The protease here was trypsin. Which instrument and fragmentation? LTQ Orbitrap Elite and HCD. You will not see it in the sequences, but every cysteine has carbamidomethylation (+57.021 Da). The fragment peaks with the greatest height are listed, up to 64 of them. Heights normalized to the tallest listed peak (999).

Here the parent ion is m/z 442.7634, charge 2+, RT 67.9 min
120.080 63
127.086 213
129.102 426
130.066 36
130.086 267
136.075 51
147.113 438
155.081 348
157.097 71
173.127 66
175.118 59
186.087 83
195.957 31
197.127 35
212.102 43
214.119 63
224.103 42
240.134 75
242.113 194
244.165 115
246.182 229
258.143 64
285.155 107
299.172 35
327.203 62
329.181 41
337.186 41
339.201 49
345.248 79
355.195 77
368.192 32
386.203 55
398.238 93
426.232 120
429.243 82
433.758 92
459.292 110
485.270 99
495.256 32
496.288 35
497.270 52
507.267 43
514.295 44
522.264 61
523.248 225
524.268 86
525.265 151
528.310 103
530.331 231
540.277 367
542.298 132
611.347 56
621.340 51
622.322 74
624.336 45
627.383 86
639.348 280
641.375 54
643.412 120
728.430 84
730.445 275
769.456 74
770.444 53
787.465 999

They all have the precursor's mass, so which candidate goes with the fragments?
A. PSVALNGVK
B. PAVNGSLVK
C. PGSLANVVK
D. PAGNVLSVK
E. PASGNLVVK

Answer: C

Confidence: almost certain, 99%
Peak labels: y8 at 787.465, y1 at 147.113, y1-H2O at 129.102, b6 at 540.277, b2 at 155.081, b7 at 639.348, y7 at 730.445, y1-NH3 at 130.086, y5 at 530.331, y2 at 246.182, b6-NH3 at 523.248, a2 at 127.086, b3 at 242.113, b5 at 426.232, y6 at 643.412, y4 at 459.292, int ANV at 285.155, a5 at 398.238, precursor-H2O^2+ at 433.758, int AN at 186.087, y3 at 345.248, b4 at 355.195, int GSL-H2O at 240.134, y8-H2O at 769.456, b7-NH3 at 622.322, int GSL at 258.143, a3 at 214.119, a4 at 327.203, b6-H2O at 522.264, a7 at 611.347, int SLAN at 386.203, y8-NH3 at 770.444, b7-H2O at 621.340, b3-H2O at 224.103, b4-H2O at 337.186, int GSLA at 329.181, int LAN at 299.172